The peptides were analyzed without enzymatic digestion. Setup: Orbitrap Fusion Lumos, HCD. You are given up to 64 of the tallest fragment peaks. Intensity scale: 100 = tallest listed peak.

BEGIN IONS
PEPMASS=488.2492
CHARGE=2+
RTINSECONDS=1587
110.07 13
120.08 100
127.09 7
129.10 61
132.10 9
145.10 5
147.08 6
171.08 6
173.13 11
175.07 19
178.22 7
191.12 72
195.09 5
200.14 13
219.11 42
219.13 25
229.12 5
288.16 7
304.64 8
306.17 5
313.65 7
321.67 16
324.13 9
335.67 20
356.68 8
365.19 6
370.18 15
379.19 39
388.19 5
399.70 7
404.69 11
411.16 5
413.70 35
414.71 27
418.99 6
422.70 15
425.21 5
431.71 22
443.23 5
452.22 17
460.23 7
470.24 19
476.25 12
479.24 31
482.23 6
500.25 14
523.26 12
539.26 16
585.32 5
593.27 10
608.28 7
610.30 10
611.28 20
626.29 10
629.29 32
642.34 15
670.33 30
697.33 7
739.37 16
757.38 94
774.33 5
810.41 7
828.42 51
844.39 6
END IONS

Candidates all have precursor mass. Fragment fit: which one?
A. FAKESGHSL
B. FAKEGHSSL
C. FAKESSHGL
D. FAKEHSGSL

The answer is FAKEGHSSL, option B. b and y ions that find a matching peak: 12 for A, 16 for B, 11 for C and 12 for D.

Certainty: very high
Peak assignments:
imm(H) 110.07
imm(F) 120.08
y1 132.10
internal-SS-CO 147.08
internal-SS 175.07
a2 191.12
internal-GH 195.09
internal-AK 200.14
b2 219.11
y2 219.13
y3-H2O 288.16
y3 306.17
internal-EGH 324.13
b6++ 335.67
b7-H2O++ 370.18
y7++ 379.19
internal-EGHS 411.16
b8-H2O++ 413.70
y8++ 414.71
b8++ 422.70
y4-H2O 425.21
y4 443.23
internal-KEGH 452.22
b4 476.25
precursor-H2O++ 479.24
y5-H2O 482.23
y5 500.25
y6-H2O 611.28
y6 629.29
a6 642.34
b6 670.33
y7-H2O 739.37
y7 757.38
y8-H2O 810.41
y8 828.42
b8 844.39